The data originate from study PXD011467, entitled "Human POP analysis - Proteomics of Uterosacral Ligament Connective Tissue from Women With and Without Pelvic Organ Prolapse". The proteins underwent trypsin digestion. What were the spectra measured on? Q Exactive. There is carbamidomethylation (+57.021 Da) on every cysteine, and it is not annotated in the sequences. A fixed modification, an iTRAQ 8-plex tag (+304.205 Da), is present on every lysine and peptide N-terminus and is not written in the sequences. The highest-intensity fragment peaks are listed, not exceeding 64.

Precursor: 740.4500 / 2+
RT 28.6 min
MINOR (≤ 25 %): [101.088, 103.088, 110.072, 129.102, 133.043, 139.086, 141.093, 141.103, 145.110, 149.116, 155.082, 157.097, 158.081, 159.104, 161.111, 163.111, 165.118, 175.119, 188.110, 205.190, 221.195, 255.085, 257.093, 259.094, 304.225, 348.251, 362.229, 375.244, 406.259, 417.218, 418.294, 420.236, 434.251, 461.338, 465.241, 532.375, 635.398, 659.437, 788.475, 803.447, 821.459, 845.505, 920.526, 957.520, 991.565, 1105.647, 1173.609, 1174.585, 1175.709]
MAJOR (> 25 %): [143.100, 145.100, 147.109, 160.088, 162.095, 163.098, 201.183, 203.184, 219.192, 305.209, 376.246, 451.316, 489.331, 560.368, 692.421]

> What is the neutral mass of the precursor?
A neutral mass of 1478.885 Da follows from (m/z − 1.00728) × 2.

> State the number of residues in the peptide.
Number of residues: 9.

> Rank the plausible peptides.
AIAVEGPSK (very strong, 99%)

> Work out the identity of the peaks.
305.209 is intact tag, 348.251 is a1, 376.246 is b1, 451.316 is y1, 461.338 is a2, 489.331 is b2, 532.375 is a3, 560.368 is b3, 635.398 is y3, 659.437 is b4, 692.421 is y4, 788.475 is b5, 803.447 is y5-H2O, 821.459 is y5, 845.505 is b6, 920.526 is y6, 991.565 is y7

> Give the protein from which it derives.
Filamin-A (FLNA, P21333), residues 2272 to 2280.

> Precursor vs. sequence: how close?
The expected m/z is 740.4532, making the error -4.3 ppm.

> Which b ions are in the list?
b1, b2, b3, b4, b5 and b6.